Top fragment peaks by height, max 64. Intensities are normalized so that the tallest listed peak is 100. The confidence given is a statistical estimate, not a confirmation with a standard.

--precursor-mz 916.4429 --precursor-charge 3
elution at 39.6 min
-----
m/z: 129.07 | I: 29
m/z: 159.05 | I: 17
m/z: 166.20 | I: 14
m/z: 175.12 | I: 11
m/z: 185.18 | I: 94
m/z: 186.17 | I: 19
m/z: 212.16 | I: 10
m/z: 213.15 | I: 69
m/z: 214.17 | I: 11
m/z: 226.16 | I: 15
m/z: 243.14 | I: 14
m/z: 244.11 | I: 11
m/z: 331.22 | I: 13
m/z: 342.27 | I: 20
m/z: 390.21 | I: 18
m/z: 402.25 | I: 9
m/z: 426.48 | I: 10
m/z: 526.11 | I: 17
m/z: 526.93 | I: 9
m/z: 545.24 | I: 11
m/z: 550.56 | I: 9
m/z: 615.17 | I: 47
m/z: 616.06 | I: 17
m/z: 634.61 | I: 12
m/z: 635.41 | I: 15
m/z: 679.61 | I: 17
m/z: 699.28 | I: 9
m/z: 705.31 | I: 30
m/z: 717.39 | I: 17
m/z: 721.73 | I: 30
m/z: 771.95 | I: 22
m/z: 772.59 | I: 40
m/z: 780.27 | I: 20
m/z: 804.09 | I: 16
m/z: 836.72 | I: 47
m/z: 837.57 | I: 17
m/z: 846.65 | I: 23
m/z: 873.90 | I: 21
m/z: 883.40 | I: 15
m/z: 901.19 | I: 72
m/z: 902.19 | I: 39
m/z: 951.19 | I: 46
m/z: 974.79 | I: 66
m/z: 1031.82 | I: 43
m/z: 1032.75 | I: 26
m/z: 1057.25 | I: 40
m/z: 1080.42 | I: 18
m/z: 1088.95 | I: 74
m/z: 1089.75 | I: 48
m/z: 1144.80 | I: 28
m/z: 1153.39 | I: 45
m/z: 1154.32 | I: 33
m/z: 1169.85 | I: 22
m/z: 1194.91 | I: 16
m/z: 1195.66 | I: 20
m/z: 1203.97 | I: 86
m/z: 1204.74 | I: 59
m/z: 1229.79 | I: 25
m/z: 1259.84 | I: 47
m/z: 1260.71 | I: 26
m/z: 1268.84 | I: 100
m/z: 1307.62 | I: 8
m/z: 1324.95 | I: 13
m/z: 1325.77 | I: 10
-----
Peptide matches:
1. VLETENNFEEGQEPSATRNLVNEK [99%]
Modified residues: none
Chemical formula: C115H183N33O45
Theoretical neutral mass: 2746.3046 Da
Error: +0.8 ppm
Backbone bonds with an ion: 13 of 23
Order not shown by the fragments: G11-Q12, P14-V21, N22-K24
Labelled peaks: y(1)-H2O (129.07), a(2) (185.18), b(2) (213.15), b(3) (342.27), y(3) (390.21), y(11)++ (615.17), y(12)++ (679.61), y(6)-NH3 (699.28), y(14)++ (771.95), y(15)++ (836.72), y(16)++ (901.19), y(17)++ (974.79), y(18)++ (1031.82), y(19)++ (1088.95), y(20)++ (1153.39), y(21)++ (1203.97), y(23)++ (1324.95)

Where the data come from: Organism of origin: Mus musculus. Sample details: strain: TX1072 female embryonic stem cell line or derived clone; material: embryonic stem cell nuclear extract; extract: anti-FLAG immunoprecipitation, on-bead digest. Protein digestion was performed with trypsin. Acquired on Orbitrap Fusion with HCD. The fragment scans are low resolution (about ±0.5 m/z).